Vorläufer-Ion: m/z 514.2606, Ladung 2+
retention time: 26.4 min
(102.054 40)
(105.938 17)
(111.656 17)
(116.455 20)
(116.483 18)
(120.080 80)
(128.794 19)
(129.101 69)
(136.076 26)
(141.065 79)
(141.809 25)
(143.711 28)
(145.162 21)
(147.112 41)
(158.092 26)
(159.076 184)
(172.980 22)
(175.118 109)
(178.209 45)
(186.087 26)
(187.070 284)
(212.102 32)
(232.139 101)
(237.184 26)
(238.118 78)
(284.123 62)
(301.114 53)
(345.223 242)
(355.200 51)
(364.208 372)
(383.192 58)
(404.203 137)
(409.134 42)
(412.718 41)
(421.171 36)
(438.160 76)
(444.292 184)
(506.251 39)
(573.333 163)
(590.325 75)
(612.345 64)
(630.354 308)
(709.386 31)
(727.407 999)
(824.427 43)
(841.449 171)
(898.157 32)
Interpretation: GENPGEVIGR
Chance of being right: 99%
Monoisotopic mass: 1026.5094 Da; Error: -2.7 ppm; Protein match: Heavy metal efflux pump, CzcA family (Fjoh_4295, A5FBW1); Residues: 291-300; Taxon: Flavobacterium johnsoniae; Neutral mass: 1026.507 Da; Order not fixed by the main ion series: G1-E2
Explained peaks: Imm-E 102.054, y1-NH3 158.092, a2 159.076, y1 175.118, b2 187.070, internal NP 212.102, y2 232.139, internal PGE 284.123, b3 301.114, y3 345.223, y7-H2O 2+ 355.200, y7 2+ 364.208, internal PGEV 383.192, y8-NH3 2+ 412.718, b5-NH3 438.160, y4 444.292, y5 573.333, y6-H2O 612.345, y6 630.354, y7 727.407, y8-NH3 824.427, y8 841.449

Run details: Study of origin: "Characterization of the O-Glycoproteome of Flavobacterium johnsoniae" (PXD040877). Source species: Flavobacterium johnsoniae UW101. Digestion was done with trypsin. MS used: Orbitrap Fusion Lumos.